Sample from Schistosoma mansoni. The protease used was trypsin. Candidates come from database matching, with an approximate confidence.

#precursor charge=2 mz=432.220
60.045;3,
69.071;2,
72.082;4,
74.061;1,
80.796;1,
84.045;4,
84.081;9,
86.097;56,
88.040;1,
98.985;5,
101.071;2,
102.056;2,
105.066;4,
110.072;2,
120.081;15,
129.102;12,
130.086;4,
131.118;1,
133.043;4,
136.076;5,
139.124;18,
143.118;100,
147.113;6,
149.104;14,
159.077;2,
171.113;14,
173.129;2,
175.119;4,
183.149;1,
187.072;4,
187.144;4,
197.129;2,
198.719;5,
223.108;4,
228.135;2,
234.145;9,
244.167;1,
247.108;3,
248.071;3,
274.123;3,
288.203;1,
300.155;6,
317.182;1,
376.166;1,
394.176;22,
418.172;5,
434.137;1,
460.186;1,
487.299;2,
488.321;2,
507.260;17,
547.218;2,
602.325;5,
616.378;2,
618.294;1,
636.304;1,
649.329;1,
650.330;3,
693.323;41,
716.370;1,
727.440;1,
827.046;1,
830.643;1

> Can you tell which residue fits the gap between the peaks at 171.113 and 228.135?
The separation is 57.022, consistent with glycine (G) at residue mass 57.021.

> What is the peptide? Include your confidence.
GIGEIC[+57.0215]SK
Confidence: 99%

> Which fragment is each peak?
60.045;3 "immonium S",
69.071;2 "n/a",
72.082;4 "n/a",
74.061;1 "n/a",
80.796;1 "n/a",
84.045;4 "immonium E-H2O",
84.081;9 "immonium K-NH3",
86.097;56 "immonium L/I",
88.040;1 "n/a",
98.985;5 "n/a",
101.071;2 "n/a",
102.056;2 "immonium E",
105.066;4 "n/a",
110.072;2 "n/a",
120.081;15 "n/a",
129.102;12 "y1-H2O",
130.086;4 "y1-NH3",
131.118;1 "n/a",
133.043;4 "immonium C(cam)",
136.076;5 "n/a",
139.124;18 "n/a",
143.118;100 "a2",
147.113;6 "y1",
149.104;14 "n/a",
159.077;2 "internal-GE-CO",
171.113;14 "b2",
173.129;2 "n/a",
175.119;4 "n/a",
183.149;1 "n/a",
187.072;4 "internal-GE",
187.144;4 "n/a",
197.129;2 "n/a",
198.719;5 "n/a",
223.108;4 "n/a",
228.135;2 "b3",
234.145;9 "y2",
244.167;1 "n/a",
247.108;3 "n/a",
248.071;3 "internal-C[+57.0215]S",
274.123;3 "internal-IC[+57.0215]",
288.203;1 "n/a",
300.155;6 "internal-IGE",
317.182;1 "n/a",
376.166;1 "y3-H2O",
394.176;22 "y3",
418.172;5 "n/a",
434.137;1 "n/a",
460.186;1 "internal-GEIC[+57.0215]",
487.299;2 "n/a",
488.321;2 "n/a",
507.260;17 "y4",
547.218;2 "n/a",
602.325;5 "n/a",
616.378;2 "n/a",
618.294;1 "y5-H2O",
636.304;1 "y5",
649.329;1 "n/a",
650.330;3 "n/a",
693.323;41 "y6",
716.370;1 "n/a",
727.440;1 "n/a",
827.046;1 "n/a",
830.643;1 "n/a"

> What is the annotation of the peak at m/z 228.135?
The annotation at m/z 228.135 is b3, which stands for the first 3 residues (GIG), charge 1+.